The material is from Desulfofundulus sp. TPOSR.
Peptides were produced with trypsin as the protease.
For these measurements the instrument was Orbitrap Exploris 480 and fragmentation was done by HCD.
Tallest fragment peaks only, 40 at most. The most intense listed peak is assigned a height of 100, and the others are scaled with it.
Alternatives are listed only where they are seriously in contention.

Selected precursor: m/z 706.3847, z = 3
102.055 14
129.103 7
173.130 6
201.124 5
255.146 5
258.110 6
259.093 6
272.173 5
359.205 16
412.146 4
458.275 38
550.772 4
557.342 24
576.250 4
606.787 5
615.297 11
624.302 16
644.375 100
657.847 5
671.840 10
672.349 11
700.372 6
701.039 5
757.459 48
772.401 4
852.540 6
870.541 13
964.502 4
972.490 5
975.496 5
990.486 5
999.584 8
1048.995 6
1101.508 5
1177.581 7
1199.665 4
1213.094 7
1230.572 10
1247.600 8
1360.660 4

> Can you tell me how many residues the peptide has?
The peptide is 19 residues long.

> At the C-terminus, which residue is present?
Arginine (R).

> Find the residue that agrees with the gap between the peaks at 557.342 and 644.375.
With a residue mass of 87.032, serine (S) matches the gap of 87.033.

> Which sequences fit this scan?
QENGFKLTAEELLSVVSPR - 99%

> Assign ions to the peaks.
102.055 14 imm. E
129.103 7 none
173.130 6 int. LS-CO
201.124 5 int. LS
255.146 5 y2-NH3
258.110 6 b2
259.093 6 int. EE
272.173 5 y2
359.205 16 y3
412.146 4 b4-NH3
458.275 38 y4
550.772 4 b10-H2O^2
557.342 24 y5
576.250 4 b5
606.787 5 none
615.297 11 b11-H2O^2
624.302 16 b11^2
644.375 100 y6
657.847 5 none
671.840 10 b12-H2O^2
672.349 11 none
700.372 6 p-H2O^3
701.039 5 none
757.459 48 y7
772.401 4 none
852.540 6 y8-H2O
870.541 13 y8
964.502 4 none
972.490 5 b9-NH3
975.496 5 none
990.486 5 none
999.584 8 y9
1048.995 6 none
1101.508 5 none
1177.581 7 none
1199.665 4 y11
1213.094 7 none
1230.572 10 b11-NH3
1247.600 8 b11
1360.660 4 b12